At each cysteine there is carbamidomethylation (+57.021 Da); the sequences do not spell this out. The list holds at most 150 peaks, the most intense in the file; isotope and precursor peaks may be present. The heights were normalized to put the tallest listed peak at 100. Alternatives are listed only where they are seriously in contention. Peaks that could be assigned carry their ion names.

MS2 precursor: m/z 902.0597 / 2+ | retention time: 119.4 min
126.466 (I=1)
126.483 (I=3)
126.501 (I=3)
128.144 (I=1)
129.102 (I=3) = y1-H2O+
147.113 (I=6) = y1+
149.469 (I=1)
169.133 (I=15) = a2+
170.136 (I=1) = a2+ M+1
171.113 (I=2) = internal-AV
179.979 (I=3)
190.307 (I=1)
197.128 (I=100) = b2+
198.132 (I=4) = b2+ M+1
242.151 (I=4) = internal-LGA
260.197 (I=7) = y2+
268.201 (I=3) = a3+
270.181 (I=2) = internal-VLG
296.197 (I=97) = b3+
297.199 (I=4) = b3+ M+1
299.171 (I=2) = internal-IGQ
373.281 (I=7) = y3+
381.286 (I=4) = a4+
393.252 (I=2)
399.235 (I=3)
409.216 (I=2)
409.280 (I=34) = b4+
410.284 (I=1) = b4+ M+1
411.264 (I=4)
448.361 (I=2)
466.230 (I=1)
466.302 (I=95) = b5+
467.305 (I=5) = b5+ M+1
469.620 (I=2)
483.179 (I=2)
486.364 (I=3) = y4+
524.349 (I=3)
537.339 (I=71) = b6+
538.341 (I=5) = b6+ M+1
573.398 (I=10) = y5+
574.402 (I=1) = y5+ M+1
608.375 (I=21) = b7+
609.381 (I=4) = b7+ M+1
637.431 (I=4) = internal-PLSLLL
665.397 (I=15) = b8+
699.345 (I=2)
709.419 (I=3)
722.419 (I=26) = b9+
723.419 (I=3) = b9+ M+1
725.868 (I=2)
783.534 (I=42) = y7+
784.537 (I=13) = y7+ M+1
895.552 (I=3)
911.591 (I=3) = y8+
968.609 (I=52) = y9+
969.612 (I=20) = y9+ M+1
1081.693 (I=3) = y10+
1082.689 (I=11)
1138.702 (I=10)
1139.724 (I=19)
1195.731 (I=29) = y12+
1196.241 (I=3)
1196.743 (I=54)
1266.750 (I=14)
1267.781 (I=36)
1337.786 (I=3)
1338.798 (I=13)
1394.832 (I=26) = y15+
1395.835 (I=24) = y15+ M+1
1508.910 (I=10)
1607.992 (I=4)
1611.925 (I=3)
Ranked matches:
  [+26.0157]-VAVLGAAGGIGQPLSLLLK	very likely
Mods: an acetaldehyde adduct on the N-terminus
Calculated monoisotopic mass: 1802.1030 Da
Precursor error: +1.0 ppm
Share of listed intensity explained: 78%
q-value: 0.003
Protein match: Malate dehydrogenase (SMACR_08400, A0A8S8ZBS2)
Precursor neutral mass: 1802.105 Da
Order not shown by the fragments: V1-A2, P13-L14

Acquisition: In terms of species, the sample is from Sordaria macrospora. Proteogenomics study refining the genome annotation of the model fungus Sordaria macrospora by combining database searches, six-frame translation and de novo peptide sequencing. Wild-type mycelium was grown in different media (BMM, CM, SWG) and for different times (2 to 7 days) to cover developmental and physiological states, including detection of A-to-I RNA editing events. Experimental condition: strain: R19027 (wild type); genotype: wild type; genome: PRJNA391581; material: mycelium; time: 7 days; medium: BMM liquid medium; method: trypsin digestion, pH 8. Proteolysis: trypsin.